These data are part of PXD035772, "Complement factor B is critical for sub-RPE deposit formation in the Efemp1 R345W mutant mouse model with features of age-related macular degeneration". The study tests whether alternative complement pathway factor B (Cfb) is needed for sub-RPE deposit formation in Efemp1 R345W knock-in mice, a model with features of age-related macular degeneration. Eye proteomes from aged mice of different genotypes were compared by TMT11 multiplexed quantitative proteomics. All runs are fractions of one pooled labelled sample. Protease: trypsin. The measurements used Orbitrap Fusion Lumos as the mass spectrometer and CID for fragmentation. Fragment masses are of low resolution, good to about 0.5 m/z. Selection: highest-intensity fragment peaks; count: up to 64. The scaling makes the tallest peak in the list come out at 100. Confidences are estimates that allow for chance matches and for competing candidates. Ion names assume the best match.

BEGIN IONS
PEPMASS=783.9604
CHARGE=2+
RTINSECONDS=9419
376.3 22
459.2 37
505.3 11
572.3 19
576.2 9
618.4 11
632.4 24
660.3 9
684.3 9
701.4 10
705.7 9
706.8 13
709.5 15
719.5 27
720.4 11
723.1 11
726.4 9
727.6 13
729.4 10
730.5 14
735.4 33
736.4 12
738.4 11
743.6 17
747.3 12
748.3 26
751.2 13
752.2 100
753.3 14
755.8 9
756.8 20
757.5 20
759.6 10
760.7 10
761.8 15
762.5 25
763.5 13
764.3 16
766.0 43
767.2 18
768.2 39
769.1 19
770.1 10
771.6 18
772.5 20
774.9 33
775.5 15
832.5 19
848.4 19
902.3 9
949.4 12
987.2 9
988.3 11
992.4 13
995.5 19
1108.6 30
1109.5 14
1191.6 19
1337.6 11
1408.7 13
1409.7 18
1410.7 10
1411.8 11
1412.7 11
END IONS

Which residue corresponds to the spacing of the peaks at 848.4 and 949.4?
The match is threonine (T): gap 101.0, residue mass 101.0.

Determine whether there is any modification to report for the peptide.
Yes, a TMT 6/10/11-plex tag on the N-terminus and a TMT 6/10/11-plex tag on K9.

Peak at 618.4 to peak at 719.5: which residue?
gap=101.1; residue=threonine (T); residue mass=101.0

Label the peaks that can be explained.
376.3	y1
505.3	y2
618.4	y3
719.5	y4
832.5	y5
995.5	y6
1108.6	y7
459.2	b2
572.3	b3
735.4	b4
848.4	b5
949.4	b6
1191.6	b8
701.4	y4-H2O
774.9	precursor-H2O++
720.4	y4 M+1
736.4	b4 M+1
1109.5	y7 M+1

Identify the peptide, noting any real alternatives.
{"[TMT6plex]-NDLYLTLEK[TMT6plex]": "99%"}

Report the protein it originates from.
Dedicator of cytokinesis protein 3 (Dock3, Q8CIQ7), residues 422 to 430.

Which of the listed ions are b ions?
b2, b3, b4, b5, b6 and b8.

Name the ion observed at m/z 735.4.
m/z 735.4 represents b4, namely the first 4 residues (NDLY), charge 1+.